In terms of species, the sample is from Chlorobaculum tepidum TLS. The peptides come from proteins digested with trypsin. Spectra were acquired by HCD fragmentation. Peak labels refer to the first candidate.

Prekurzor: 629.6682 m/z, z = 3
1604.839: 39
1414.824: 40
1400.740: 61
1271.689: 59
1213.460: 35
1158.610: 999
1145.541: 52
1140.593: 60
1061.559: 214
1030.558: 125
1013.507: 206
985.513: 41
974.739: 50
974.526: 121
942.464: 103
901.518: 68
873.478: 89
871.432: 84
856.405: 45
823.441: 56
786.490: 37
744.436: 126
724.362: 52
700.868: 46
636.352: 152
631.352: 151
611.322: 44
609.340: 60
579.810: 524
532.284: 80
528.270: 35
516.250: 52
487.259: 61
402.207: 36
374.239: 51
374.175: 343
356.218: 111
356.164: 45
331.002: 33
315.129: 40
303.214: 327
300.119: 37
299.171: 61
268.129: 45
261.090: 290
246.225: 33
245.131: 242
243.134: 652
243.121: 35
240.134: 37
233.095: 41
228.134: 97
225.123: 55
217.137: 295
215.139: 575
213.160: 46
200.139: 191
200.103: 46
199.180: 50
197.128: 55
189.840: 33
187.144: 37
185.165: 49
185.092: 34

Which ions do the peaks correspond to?
303.21 (y2 +KR); 532.28 (y4 +ND); 631.35 (y5 +V); 744.44 (y6 +I); 873.48 (y7 +E); 974.53 (y8 +T); 1061.56 (y9 +S); 1158.61 (y10 +P); 579.81 (y10^2+); 1271.69 (y11 +L); 636.35 (y11^2+); 1400.74 (y12 +E); 700.87 (y12^2+); 243.13 (b2 +IE); 356.22 (b3 +L); 487.26 (b4 +M); 1140.59 (y10-H2O); 225.12 (b2-H2O); 215.14 (a2); 185.09 (int. PS); 185.17 (int. IV-CO); 213.16 (int. IV); 217.14 (int. LM-CO); 233.10 (int. ME-CO); 245.13 (int. LM); 261.09 (int. ME); 356.16 (int. ELM-H2O); 374.18 (int. ELM); 528.27 (int. PSTEI)

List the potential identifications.
IELMELPSTEIVNDKR, probability 0.99